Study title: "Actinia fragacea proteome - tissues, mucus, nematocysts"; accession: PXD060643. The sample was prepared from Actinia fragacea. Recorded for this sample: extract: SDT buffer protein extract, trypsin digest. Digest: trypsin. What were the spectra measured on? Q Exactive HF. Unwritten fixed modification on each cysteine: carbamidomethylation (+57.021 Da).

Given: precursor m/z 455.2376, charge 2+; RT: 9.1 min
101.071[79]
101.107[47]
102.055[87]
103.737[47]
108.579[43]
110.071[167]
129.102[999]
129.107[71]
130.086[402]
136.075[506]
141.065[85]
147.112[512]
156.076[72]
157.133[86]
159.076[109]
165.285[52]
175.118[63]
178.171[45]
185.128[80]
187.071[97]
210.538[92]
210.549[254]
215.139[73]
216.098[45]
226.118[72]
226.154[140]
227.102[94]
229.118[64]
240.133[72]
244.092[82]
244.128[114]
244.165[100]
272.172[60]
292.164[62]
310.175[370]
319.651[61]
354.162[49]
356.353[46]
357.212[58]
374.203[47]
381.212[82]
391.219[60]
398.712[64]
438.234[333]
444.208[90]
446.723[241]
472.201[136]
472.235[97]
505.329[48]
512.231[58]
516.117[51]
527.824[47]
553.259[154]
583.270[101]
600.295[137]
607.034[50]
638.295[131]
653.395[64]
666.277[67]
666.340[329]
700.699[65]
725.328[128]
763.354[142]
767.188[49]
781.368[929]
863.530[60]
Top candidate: KDLDGAYK, 99%
Formula: C40H64N10O14 | Error: +0.3 ppm | Explained intensity: 64% | Cleavages seen: 7 of 7 | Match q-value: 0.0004 | Source protein: Major antigen-like (LOC116302485, A0A6P8ILG1) | Location: 2053-2060 | Specificity: one end was not made by the enzyme | Residues the ladder does not order: none
Peaks accounted for: {"a1": 101.107, "y1-H2O": 129.102, "y1-NH3": 130.086, "imm(Y)": 136.075, "y1": 147.112, "b2-H2O": 226.118, "b2-NH3": 227.102, "int DL": 229.118, "int DGA": 244.092, "b2": 244.128, "y2-H2O": 292.164, "y2": 310.175, "b3": 357.212, "y3": 381.212, "y4": 438.234, "precursor-NH3 2+": 446.723, "b4": 472.235, "b5-NH3": 512.231, "y5": 553.259, "b6-NH3": 583.270, "b6": 600.295, "y6": 666.340, "b7": 763.354, "y7": 781.368}